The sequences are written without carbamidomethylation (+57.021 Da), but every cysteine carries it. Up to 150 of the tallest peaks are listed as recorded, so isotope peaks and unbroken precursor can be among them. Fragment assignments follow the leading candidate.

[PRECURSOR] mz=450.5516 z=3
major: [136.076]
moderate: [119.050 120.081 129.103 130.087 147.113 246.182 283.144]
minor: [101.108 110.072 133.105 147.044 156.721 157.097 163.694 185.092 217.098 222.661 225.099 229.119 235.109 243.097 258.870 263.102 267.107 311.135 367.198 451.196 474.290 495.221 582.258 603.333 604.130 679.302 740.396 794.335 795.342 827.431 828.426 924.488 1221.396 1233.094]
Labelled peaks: y1 +K at 147.113; y2 +V at 246.182; y4 +VE at 474.290; y5 +E at 603.333; y6 +H at 740.396; y7 +S at 827.431; y8 +P at 924.488; b2 +YF at 311.135; y1-H2O at 129.103; y1-NH3 at 130.087; a2 at 283.144; int PS-CO at 157.097; int PS at 185.092; int SH at 225.099; int EV at 229.119; int FD-CO at 235.109; int FD at 263.102; int HE at 267.107; int PSHE at 451.196; int HEVE at 495.221; int PSHEVE at 679.302; immonium K at 101.108; immonium H at 110.072; immonium F at 120.081; immonium Y at 136.076
ID: YFDPSHEVEVK
Match confidence: confident
Modifications: none | Elemental formula: C62H88N14O20 | Calculated monoisotopic mass: 1348.6299 Da | Bond coverage: 8 of 10 | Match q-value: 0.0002 | Source protein: Nuclear segregation protein (SMACR_01685, A0A8S9A1Y0) | Neutral mass: 1348.633 Da

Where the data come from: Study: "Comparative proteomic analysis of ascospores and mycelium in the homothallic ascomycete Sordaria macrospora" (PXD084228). Sample: Sordaria macrospora. Conditions of this sample: genotype: wild type; medium: SWG medium. The proteins were cleaved with trypsin. The fragmentation method was HCD, and the measurements were made on Q Exactive HF.